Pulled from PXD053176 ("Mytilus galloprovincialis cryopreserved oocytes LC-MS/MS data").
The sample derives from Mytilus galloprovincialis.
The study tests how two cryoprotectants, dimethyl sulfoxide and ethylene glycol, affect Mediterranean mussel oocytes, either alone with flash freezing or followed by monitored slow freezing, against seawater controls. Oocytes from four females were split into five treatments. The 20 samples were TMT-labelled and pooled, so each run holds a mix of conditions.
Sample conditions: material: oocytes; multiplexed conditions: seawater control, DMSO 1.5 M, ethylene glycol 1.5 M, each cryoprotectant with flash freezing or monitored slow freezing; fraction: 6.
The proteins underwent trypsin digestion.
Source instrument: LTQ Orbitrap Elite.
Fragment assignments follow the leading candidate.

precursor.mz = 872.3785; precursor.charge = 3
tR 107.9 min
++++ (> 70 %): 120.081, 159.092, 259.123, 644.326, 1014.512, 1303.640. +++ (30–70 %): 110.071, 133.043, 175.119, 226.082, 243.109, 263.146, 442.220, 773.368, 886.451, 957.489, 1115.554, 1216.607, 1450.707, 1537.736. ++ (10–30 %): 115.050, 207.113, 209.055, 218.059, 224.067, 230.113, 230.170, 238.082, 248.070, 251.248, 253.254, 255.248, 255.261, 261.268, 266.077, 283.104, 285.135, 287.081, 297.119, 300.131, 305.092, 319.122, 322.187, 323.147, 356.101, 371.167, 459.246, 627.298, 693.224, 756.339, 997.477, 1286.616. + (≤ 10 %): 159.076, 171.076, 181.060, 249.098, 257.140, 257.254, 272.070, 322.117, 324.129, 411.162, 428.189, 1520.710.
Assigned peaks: {"y1 +R": 175.12, "y2 +F": 322.19, "y3 +H": 459.25, "y5 +GQ": 644.33, "y6 +E": 773.37, "y7 +L": 886.45, "y8 +A": 957.49, "y9 +G": 1014.51, "y10 +T": 1115.55, "y11 +T": 1216.61, "y12 +S": 1303.64, "y13 +F": 1450.71, "y14 +S": 1537.74, "b2 +NQ": 243.11, "b3 +G": 300.13, "b4 +Q": 428.19, "y3-NH3": 442.22, "y5-NH3": 627.30, "y6-NH3": 756.34, "y9-NH3": 997.48, "y12-NH3": 1286.62, "y14-NH3": 1520.71, "b2-NH3": 226.08, "b3-NH3": 283.10, "b4-NH3": 411.16, "internal-TG": 159.08, "internal-C[Carbamidomethyl]G": 218.06, "internal-TGA": 230.11, "internal-SC[Carbamidomethyl]": 248.07, "internal-HF-CO": 257.14, "internal-HF": 285.14, "internal-C[Carbamidomethyl]GS-H2O": 287.08, "internal-C[Carbamidomethyl]GS": 305.09, "internal-GQH": 323.15, "Imm-H": 110.07, "Imm-F": 120.08, "Imm-C(cam)": 133.04, "Imm-W": 159.09}
Top candidate: NQGQC[Carbamidomethyl]GSC[Carbamidomethyl]WSFSTTGALEGQHFR 99%
Mods: carbamidomethylation on C5 and carbamidomethylation on C8 | Chemical formula: C109H159N35O37S2 | Matched intensity: 74% | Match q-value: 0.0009 | Precursor neutral mass: 2614.114 Da